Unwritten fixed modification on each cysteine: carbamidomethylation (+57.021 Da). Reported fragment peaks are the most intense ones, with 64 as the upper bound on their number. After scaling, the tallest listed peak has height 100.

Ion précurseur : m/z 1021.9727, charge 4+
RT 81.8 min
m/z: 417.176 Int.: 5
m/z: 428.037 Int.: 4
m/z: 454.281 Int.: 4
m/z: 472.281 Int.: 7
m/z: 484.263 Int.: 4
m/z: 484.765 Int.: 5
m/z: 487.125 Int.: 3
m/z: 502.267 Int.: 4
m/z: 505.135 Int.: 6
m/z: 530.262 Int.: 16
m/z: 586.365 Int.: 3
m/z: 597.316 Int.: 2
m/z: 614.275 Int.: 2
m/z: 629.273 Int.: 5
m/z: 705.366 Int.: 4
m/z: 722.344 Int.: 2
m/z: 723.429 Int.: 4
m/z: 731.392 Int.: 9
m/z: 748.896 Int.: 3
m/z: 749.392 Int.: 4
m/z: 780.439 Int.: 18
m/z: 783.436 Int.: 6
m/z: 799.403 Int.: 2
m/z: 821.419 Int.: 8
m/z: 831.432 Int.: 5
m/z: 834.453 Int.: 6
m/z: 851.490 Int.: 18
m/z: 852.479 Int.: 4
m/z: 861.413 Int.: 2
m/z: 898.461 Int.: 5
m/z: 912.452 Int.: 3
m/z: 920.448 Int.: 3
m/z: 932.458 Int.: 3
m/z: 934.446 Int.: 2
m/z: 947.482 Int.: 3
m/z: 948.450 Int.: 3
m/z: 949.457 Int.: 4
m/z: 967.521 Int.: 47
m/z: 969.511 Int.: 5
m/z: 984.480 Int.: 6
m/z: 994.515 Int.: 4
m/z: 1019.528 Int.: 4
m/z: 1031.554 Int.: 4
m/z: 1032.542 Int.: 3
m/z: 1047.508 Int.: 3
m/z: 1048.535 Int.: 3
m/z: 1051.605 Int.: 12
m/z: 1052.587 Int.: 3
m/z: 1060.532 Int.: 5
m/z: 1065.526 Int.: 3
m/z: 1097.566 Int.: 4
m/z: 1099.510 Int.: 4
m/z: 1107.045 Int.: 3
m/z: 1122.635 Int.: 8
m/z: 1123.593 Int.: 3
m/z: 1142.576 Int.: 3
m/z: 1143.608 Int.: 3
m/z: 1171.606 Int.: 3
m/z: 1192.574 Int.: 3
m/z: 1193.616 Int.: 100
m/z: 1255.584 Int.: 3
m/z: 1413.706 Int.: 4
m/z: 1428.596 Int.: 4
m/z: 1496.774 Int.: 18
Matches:
1) DSFNVVDHYTYSICGDGDLMEGISSEAASLAGHLQLGR	90%
Mods: only the fixed ones | Monoisotopic mass: 4083.8579 Da | Backbone bonds with an ion: 11 of 37 | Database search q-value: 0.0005 | Precursor neutral mass: 4083.862 Da
Assignments: 780.439: y7, 851.490: y8, 1496.774: y15, 1051.605: y10, 1122.635: y11, 834.453: y8-NH3, 417.176: int(GDLM), 898.461: y18++, 723.429: y6, 749.392: y15++ M+1, 1428.596: b12, 1097.566: y22-H2O++, 705.366: y14++, 1192.574: y24++, 586.365: y5, 748.896: y15++

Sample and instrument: Experimental condition: organism: Bacillus sp. Proteins were cut into peptides with trypsin.